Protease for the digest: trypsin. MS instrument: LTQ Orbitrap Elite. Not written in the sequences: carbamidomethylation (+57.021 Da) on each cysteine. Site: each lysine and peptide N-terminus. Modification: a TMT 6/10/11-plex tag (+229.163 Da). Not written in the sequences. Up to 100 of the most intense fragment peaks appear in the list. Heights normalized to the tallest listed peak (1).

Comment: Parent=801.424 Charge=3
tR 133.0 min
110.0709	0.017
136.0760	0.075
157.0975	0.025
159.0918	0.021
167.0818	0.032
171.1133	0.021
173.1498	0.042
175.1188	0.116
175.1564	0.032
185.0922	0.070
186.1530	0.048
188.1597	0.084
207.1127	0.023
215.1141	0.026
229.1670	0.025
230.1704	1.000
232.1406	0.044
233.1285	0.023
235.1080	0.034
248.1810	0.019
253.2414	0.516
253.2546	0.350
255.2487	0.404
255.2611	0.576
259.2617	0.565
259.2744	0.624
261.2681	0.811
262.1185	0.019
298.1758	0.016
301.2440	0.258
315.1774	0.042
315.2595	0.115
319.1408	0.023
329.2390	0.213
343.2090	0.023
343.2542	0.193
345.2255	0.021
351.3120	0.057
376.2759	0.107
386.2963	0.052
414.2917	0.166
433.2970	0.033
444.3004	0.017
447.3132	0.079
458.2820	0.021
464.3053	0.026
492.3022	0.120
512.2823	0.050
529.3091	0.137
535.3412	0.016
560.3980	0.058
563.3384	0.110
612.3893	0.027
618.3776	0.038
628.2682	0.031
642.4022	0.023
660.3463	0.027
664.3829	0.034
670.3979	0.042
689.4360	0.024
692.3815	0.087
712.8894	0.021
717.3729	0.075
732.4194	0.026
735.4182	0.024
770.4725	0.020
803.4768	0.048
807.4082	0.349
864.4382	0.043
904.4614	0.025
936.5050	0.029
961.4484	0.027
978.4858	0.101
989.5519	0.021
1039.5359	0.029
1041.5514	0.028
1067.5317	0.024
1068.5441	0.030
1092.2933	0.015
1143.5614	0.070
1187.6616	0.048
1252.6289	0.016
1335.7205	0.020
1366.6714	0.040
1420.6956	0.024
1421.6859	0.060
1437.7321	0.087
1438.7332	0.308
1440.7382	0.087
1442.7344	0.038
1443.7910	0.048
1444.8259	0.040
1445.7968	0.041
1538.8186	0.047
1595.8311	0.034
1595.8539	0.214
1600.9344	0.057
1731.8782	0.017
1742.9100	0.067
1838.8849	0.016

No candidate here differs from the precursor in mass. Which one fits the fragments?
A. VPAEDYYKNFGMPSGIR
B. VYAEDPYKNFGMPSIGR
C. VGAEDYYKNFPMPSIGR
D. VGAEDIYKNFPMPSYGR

VYAEDPYKNFGMPSIGR (B). The counts of b and y ions that match are 14 for A, 19 for B, 10 for C and 4 for D.

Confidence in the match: very high, 99%
Assignments:
- Imm-Y, 136.0760
- y1, 175.1188
- y2-NH3, 215.1141
- cleaved tag, 230.1704
- y2, 232.1406
- internal PSI, 298.1758
- a1, 301.2440
- internal NFG, 319.1408
- b1, 329.2390
- y3, 345.2255
- a2, 464.3053
- b2, 492.3022
- y5-NH3, 512.2823
- y5, 529.3091
- a3, 535.3412
- b3, 563.3384
- internal PYK, 618.3776
- y6, 660.3463
- a4, 664.3829
- b4, 692.3815
- b8(2+), 712.8894
- y7, 717.3729
- internal PYKN, 732.4194
- b5, 807.4082
- y8, 864.4382
- b6, 904.4614
- y9-NH3, 961.4484
- y9, 978.4858
- a7, 1039.5359
- b7, 1067.5317
- b7+i, 1068.5441
- b9, 1538.8186
- y12, 1595.8539
- b11, 1742.9100
Probable second peptide in the scan: LAPTWNELAK, 2+, precursor 800.98. Ions: y1 376.2759, b2 414.2917, y2 447.3132, y3 560.3980, b4 612.3893, y4 689.4360, y5 803.4768, b7 1041.5514, y8 1187.6616